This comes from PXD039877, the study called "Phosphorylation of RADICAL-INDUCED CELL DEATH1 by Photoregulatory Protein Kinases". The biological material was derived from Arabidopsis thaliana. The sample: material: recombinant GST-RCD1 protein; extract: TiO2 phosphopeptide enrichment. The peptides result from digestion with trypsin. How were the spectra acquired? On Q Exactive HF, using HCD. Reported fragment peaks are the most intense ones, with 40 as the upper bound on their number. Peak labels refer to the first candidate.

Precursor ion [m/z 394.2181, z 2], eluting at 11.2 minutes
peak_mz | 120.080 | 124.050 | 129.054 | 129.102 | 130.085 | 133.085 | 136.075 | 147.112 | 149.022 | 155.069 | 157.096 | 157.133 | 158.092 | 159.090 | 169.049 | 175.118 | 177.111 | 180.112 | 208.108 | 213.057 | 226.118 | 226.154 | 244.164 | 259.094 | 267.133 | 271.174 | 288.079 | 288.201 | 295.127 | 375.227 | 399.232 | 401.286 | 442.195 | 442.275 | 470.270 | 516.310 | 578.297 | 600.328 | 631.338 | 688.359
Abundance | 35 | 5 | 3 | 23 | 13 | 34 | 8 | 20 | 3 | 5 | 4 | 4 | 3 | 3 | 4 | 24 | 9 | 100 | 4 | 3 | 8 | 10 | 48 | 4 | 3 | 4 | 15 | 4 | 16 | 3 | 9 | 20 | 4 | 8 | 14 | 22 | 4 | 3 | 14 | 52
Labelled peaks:
* 175.12 = y1
* 288.20 = y2
* 401.29 = y3
* 516.31 = y4
* 631.34 = y5
* 688.36 = y6
* 157.10 = b2
* 158.09 = y1-17
* 271.17 = y2-17
* 129.10 = a2
* 288.08 = int(GDD)
Ranking:
1) VGDDLLR: very high, 99%
Mods: none
Molecular formula: C33H58N10O12
Theoretical neutral mass: 786.4236 Da
Mass error: -2.4 ppm
Intensity explained: 33%
Backbone bonds with an ion: 6 of 6
Termini: one end was not made by the enzyme
Stretches of unproven order: none